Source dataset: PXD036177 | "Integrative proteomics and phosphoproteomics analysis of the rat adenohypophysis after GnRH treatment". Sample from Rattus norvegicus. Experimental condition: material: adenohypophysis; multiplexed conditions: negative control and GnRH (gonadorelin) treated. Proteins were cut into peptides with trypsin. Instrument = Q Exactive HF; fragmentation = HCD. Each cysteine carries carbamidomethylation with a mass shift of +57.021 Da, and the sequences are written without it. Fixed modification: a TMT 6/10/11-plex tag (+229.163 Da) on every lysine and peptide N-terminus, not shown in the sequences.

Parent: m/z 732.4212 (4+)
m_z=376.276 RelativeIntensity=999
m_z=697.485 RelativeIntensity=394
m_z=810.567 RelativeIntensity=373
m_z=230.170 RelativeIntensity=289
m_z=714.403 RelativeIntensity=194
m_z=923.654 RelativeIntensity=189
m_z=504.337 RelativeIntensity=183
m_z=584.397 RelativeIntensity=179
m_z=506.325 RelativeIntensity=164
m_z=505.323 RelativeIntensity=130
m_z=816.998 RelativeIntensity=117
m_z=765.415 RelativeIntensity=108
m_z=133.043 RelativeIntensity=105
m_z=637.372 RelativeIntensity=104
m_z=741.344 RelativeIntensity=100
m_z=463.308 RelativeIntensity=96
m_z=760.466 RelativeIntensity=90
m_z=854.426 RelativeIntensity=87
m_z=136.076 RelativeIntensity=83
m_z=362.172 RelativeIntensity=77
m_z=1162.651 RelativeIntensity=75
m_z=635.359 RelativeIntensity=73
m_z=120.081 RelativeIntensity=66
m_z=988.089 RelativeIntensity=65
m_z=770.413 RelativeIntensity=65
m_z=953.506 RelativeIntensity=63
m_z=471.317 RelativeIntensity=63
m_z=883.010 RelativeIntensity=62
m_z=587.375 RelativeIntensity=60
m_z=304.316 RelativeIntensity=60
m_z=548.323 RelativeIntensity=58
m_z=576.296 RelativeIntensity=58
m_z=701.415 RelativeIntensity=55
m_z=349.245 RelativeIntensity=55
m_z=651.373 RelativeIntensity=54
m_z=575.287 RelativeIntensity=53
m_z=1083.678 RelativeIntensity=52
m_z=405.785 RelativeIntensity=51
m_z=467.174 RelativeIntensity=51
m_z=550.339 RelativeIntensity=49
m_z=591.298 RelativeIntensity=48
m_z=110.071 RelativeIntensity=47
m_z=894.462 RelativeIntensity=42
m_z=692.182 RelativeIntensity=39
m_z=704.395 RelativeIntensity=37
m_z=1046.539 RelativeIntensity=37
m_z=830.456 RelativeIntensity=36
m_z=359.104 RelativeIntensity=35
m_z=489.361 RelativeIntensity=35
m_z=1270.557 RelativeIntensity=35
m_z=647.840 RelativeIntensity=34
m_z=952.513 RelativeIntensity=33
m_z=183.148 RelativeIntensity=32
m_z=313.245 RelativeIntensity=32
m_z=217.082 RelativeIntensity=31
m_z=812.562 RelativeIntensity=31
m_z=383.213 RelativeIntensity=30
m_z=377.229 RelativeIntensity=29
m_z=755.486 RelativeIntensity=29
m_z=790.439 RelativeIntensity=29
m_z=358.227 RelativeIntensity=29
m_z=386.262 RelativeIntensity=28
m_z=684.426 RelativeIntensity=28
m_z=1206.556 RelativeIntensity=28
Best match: NYSM(ox)IVNNLLKPISVESSSK, probability 99%
Backbone bonds with an ion: 11 of 19
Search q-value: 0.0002
Protein: Calcyclin-binding protein (Cacybp, Q6AYK6)
Protein positions: 125-144
Species: Rattus norvegicus
Matched peaks: y1 376.276, tag ion 230.170, y11++ 816.998, y4 637.372, b4 741.344, y2 463.308, y10++ 760.466, b5 854.426, immonium Y 136.076, y9 1162.651, b6 953.506, b11++ 883.010, b3-H2O 576.296, y3 550.339, y7 952.513